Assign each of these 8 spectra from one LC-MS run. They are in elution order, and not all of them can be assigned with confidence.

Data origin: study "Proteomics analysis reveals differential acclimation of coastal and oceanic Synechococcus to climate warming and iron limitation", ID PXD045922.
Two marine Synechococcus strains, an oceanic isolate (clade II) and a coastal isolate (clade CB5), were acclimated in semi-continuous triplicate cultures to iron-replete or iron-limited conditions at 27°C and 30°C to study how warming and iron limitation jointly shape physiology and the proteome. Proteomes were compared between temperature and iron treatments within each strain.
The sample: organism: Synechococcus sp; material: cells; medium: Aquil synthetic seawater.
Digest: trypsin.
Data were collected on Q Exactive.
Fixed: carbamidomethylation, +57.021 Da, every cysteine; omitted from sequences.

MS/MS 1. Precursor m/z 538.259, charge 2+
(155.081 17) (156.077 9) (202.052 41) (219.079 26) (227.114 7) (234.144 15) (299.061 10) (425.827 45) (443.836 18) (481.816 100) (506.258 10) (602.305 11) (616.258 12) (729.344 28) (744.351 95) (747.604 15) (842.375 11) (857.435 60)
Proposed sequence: AM[Oxidation]LPVYESK, carrying a sodium ion in place of a proton (+21.982 Da) at an undetermined site - weak, 40%
Annotation:
b2-CH4SO 155.081
b2 219.079
y2 234.144
precursor-CH4SO++ 506.258
y6 744.351
b7 842.375
y7 857.435

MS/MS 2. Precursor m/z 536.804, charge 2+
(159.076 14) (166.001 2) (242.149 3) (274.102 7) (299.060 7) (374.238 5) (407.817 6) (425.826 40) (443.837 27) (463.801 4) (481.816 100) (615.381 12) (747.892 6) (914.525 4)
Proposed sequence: SADALLQNLK - strong, 90%
Annotation:
b2 159.076
b3 274.102
y3 374.238
y5 615.381
y8 914.525

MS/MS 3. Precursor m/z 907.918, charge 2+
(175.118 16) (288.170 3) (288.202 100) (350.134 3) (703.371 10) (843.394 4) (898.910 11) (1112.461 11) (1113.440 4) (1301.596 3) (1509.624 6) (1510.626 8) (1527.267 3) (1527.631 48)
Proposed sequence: EGYFPVAPNDTAQDIR, carrying a sodium ion in place of a proton (+21.982 Da) at an undetermined site - weak, 40%
Annotation:
y1 175.118
y2 288.202
b3 350.134
y6 703.371
y15++ 843.394
precursor-H2O++ 898.910
b10 1112.461
y12-NH3 1301.596
b14-H2O 1509.624
b14-H2O isotope 1510.626
b14 1527.631

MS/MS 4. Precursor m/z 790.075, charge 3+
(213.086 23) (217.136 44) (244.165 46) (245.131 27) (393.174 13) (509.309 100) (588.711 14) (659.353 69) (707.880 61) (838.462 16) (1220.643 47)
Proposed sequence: MLIADPDPTPPPEGVSLEPPAPK - strong, 90%
Annotation:
internal DP 213.086
a2 217.136
y2 244.165
b2 245.131
y5 509.309
y13++ 659.353
y14++ 707.880
y8 838.462
y12 1220.643

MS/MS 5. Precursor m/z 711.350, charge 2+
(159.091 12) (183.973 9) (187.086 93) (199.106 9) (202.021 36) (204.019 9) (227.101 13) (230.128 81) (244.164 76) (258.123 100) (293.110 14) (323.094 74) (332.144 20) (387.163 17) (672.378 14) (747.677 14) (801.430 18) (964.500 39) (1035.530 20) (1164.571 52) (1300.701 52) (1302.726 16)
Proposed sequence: WAELMATTLEEK - very weak, 30%
Annotation:
imm(W) 159.091
a2 230.128
b2 258.123
b3 387.163
y9 1035.530
y10 1164.571

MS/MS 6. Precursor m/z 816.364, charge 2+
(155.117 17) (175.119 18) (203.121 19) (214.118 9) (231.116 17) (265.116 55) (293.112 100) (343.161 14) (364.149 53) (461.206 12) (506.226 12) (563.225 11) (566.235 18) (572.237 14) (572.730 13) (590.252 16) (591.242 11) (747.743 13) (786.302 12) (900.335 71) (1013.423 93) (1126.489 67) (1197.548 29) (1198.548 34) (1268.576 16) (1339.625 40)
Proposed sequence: YEAYGWHVQHVADG - very weak, 30%
Annotation:
a2 265.116
b2 293.112
y4-H2O 343.161
b3 364.149
b5-H2O 566.235
y11 1268.576
y12 1339.625

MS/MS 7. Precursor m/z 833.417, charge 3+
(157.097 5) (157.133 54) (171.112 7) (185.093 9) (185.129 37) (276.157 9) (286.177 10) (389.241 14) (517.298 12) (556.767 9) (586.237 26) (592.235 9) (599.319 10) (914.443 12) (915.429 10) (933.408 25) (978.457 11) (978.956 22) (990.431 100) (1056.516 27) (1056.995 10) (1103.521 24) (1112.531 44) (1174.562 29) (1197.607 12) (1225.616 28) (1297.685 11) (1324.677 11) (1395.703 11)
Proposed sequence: unknown

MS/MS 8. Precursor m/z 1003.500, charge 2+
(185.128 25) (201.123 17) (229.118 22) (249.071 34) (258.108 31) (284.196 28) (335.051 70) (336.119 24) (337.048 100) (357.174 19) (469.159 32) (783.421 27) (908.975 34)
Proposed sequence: ALVLGEEALATIQEVYGDD - strong, 90%
Annotation:
b2 185.128
y2 249.071
b3 284.196
internal YGD 336.119
internal QEV 357.174
y4 469.159
b8 783.421